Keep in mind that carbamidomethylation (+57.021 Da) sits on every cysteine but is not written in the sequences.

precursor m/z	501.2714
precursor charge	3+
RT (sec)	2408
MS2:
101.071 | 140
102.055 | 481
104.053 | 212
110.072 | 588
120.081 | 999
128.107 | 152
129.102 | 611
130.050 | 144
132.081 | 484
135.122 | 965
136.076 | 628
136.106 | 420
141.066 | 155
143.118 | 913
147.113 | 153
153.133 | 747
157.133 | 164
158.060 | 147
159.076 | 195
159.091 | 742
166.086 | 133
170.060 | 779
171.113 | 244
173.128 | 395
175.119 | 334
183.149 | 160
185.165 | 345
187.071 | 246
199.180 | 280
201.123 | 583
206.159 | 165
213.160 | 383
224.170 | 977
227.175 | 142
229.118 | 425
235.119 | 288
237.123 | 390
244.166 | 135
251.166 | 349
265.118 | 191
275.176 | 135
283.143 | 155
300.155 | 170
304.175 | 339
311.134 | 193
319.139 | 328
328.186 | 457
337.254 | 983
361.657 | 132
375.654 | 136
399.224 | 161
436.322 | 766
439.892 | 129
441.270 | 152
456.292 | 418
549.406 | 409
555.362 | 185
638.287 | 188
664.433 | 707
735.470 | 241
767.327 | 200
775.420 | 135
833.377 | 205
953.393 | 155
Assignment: WK(+6)DSDEADLVLAK(+6)
ID confidence: 99%
Mods: a heavy SILAC label on K2 and a heavy SILAC label on K13 | Mass error: +4.0 ppm | Cleavages seen: 8 of 12 | Taxon: Mus musculus | Residues the ladder does not order: W1-D5
Fragment assignments: y(1) (153.133), y(2) (224.170), y(3) (337.254), y(4) (436.322), y(5) (549.406), y(6) (664.433), y(7) (735.470), b(5) (638.287), b(6) (767.327), b(8) (953.393), y(1)-H2O (135.122), y(1)-NH3 (136.106), y(2)-H2O (206.159), b(2)-NH3 (304.175), b(5)-NH3++ (311.134), b(6)-NH3++ (375.654), internal-ADL (300.155), internal-DLV (328.186), internal-ADLV (399.224), internal-DLVL (441.270), imm(E) (102.055), imm(W) (159.091)

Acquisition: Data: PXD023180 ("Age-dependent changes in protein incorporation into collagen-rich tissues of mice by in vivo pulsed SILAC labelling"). Sample origin: Mus musculus. Recorded for this sample: treatment: pulsed SILAC heavy lysine diet. Protease: trypsin. For these spectra the fragmentation method was HCD.